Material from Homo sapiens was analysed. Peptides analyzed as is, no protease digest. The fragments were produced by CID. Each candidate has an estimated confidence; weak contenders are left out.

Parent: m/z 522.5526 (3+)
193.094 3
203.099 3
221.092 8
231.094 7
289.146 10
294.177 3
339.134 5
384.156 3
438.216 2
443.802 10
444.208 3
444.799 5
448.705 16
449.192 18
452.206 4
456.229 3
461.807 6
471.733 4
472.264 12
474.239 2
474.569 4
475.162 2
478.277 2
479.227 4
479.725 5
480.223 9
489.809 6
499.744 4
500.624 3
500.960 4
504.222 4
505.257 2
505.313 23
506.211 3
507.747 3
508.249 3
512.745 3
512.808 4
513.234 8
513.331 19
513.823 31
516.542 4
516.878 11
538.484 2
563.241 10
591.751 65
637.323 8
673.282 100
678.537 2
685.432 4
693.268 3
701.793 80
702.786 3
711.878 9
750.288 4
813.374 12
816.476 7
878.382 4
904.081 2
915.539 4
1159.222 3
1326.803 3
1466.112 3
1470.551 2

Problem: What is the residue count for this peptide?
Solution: The peptide is 13 residues long.

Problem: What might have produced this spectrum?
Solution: YGYGNDGFDDRMR - secure, 99%

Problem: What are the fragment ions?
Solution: 221.092 -> b2, 289.146 -> y4^2+, 384.156 -> b3, 448.705 -> y7^2+, 449.192 -> y11^3+, 516.878 -> prec-NH3^3+, 563.241 -> y9^2+, 591.751 -> y10^2+, 673.282 -> y11^2+, 701.793 -> y12^2+